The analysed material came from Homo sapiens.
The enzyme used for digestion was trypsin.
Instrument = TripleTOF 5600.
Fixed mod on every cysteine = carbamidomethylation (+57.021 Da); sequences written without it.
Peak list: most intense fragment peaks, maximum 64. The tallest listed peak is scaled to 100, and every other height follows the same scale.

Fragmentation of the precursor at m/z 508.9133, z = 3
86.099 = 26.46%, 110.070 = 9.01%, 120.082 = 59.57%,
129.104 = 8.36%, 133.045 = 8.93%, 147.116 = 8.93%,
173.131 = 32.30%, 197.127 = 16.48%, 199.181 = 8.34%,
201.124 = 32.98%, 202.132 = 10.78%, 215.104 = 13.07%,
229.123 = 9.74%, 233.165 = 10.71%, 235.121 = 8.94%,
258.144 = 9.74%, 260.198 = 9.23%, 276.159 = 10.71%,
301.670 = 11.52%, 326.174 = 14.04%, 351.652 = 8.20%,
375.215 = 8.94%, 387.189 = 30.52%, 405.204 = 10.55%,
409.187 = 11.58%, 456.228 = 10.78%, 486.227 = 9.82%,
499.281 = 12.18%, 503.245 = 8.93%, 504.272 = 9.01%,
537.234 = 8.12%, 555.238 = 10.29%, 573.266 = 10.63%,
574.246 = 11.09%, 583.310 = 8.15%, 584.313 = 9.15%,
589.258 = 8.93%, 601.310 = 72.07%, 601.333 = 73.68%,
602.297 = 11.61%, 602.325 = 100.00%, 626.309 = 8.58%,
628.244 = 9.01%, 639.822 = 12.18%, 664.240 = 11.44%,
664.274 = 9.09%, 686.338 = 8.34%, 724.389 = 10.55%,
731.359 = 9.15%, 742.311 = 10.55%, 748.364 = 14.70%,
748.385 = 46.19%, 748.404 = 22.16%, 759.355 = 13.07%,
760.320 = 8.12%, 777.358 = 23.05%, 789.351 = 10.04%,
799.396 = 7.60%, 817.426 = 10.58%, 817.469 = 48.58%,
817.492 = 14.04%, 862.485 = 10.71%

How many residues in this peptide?
It contains 13 residues.

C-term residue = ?
Lysine, symbol K.

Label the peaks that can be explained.
86.099 is imm L/I, 120.082 is imm F, 129.104 is y1-H2O+, 133.045 is imm C(cam), 147.116 is y1+, 215.104 is b2+, 258.144 is y2-H2O+, 276.159 is y2+, 326.174 is internal PVE, 387.189 is y3-H2O+, 405.204 is y3+, 486.227 is b5-H2O+, 503.245 is precursor-NH3+++, 504.272 is y4+, 583.310 is y5-H2O+, 601.310 is y5+, 664.274 is b6+, 731.359 is y6-NH3+, 748.385 is y6+, 759.355 is b7-H2O+, 777.358 is b7+

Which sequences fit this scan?
VDSTTCLFPVEEK
ID confidence: very high, 99%

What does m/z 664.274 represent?
The m/z 664.274 peak is b6+, meaning the first 6 residues (VDSTTC), charge 1+.

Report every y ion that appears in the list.
y1, y2, y3, y4, y5 and y6.

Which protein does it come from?
Glutamine--fructose-6-phosphate aminotransferase [isomerizing] 1 (GFPT1, Q06210), residues 259 to 271.